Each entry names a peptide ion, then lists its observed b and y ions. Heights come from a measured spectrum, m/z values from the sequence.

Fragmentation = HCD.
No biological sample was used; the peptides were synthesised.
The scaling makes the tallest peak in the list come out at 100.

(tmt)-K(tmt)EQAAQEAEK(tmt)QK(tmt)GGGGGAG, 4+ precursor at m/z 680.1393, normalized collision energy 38
- 147.076  7.0 (y2)
- 294.218  28.0 (b1^2)
- 358.739  72.0 (b2^2)
- 422.768  100.0 (b3^2)
- 458.287  71.0 (b4^2)
- 493.805  59.0 (b5^2)
- 557.835  59.0 (b6^2)
- 587.428  12.0 (b1)
- 601.019  29.0 (b10^3)
- 622.356  96.0 (b7^2)
- 637.883  54.0 (y10^2)
- 657.875  47.0 (b8^2)
- 702.404  22.0 (y11^2)
- 722.396  36.0 (b9^2)
- 737.923  48.0 (y12^2)
- 762.791  20.0 (b12^3)
- 781.798  14.0 (b13^3)
- 789.442  40.0 (y8)
- 802.444  39.0 (y13^2)
- 866.473  31.0 (y14^2)
- 901.992  46.0 (y15^2)
- 917.500  24.0 (y9)
- 937.510  24.0 (y16^2)
- 986.604  11.0 (b5)

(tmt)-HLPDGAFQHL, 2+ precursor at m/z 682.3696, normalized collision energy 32
- 269.161  100.0 (y2)
- 367.229  39.0 (b1)
- 375.211  9.0 (b5^2)
- 397.219  7.0 (y3)
- 410.729  29.0 (b6^2)
- 480.313  67.0 (b2)
- 484.264  14.0 (b7^2)
- 544.288  5.0 (y4)
- 548.293  25.0 (b8^2)
- 615.325  1.0 (y5)
- 616.822  28.0 (b9^2)
- 672.346  15.0 (y6)
- 692.393  31.0 (b4)
- 749.414  5.0 (b5)
- 787.373  1.0 (y7)
- 820.451  27.0 (b6)
- 884.426  18.0 (y8)
- 967.520  28.0 (b7)
- 997.510  5.0 (y9)
- 1095.578  59.0 (b8)

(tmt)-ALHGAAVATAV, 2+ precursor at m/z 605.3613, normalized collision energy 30
- 189.123  5.0 (y2)
- 290.171  3.0 (y3)
- 340.208  21.0 (b5^2)
- 361.208  2.0 (y4)
- 375.727  100.0 (b6^2)
- 414.291  2.0 (b2)
- 425.261  64.0 (b7^2)
- 460.277  2.0 (y5)
- 460.779  52.0 (b8^2)
- 511.303  18.0 (b9^2)
- 546.822  7.0 (b10^2)
- 551.350  4.0 (b3)
- 608.372  1.0 (b4)
- 679.409  3.0 (b5)
- 750.446  6.0 (b6)
- 849.514  6.0 (b7)
- 920.552  4.0 (b8)

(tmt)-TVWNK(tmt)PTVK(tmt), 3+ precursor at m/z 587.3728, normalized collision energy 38
- 331.218  45.0 (b1)
- 337.226  4.0 (y4^2)
- 376.276  46.0 (y1)
- 430.286  39.0 (b2)
- 475.344  15.0 (y2)
- 515.855  23.0 (y5^2)
- 544.337  70.0 (b5^2)
- 572.876  27.0 (y6^2)
- 576.392  13.0 (y3)
- 592.863  3.0 (b6^2)
- 616.366  16.0 (b3)
- 643.387  13.0 (b7^2)
- 665.916  37.0 (y7^2)
- 673.445  100.0 (y4)
- 692.921  13.0 (b8^2)
- 715.450  26.0 (y8^2)
- 730.409  15.0 (b4)
- 1030.703  2.0 (y5)
- 1087.666  3.0 (b5)
- 1144.745  2.0 (y6)

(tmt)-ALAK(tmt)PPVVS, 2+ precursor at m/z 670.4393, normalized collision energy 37
- 205.118  2.0 (y2)
- 301.207  34.0 (b1)
- 401.239  6.0 (y4)
- 414.291  27.0 (b2)
- 421.797  67.0 (b4^2)
- 470.323  15.0 (b5^2)
- 485.328  24.0 (b3)
- 498.292  80.0 (y5)
- 518.850  4.0 (b6^2)
- 568.384  100.0 (b7^2)
- 617.918  42.0 (b8^2)
- 842.586  21.0 (b4)
- 855.550  8.0 (y6)
- 926.587  5.0 (y7)
- 1039.671  4.0 (y8)

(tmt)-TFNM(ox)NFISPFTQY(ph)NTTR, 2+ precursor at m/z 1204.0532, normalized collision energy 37
- 175.119  62.0 (y1)
- 276.167  28.0 (y2)
- 331.218  100.0 (b1)
- 377.214  15.0 (y3)
- 478.286  56.0 (b2)
- 491.257  15.0 (y4)
- 592.329  68.0 (b3)
- 647.777  2.0 (y10^2)
- 734.287  9.0 (y5)
- 739.365  6.0 (b4)
- 853.408  10.0 (b5)
- 862.345  5.0 (y6)
- 963.393  14.0 (y7)
- 965.414  3.0 (y15^2)
- 1000.476  11.0 (b6)
- 1113.560  6.0 (b7)
- 1200.592  5.0 (b8)
- 1207.514  32.0 (y9)
- 1294.546  19.0 (y10)
- 1407.630  8.0 (y11)
- 1554.699  4.0 (y12)